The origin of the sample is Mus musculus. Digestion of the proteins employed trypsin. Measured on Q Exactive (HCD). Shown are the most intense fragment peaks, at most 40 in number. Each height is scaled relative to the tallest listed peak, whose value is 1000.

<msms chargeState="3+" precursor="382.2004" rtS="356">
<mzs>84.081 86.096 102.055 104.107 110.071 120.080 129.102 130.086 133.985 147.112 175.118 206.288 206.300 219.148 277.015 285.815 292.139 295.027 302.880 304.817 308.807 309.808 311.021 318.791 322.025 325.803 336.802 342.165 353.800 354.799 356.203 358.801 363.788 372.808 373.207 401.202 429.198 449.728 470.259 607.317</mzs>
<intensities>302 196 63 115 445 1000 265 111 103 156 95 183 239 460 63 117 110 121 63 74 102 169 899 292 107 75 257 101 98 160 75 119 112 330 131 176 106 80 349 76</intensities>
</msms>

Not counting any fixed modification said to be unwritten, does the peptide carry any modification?
No, there is none to report.

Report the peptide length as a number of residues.
Peptide length = 10 residues.

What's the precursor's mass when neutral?
1143.579 Da, which is the difference m/z − 1.00728 multiplied by 3.

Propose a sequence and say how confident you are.
#1 FVPGHHPPEK (0.99)

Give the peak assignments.
84.081  immonium K-NH3
102.055  immonium E
110.071  immonium H
120.080  immonium F
129.102  y1-H2O+
130.086  y1-NH3+
147.112  y1+
219.148  a2+
292.139  PGH internal
373.207  y3+
401.202  y7++
429.198  PGHH internal
449.728  y8++
470.259  y4+
607.317  y5+

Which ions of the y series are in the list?
y1, y3, y4, y5, y7 and y8.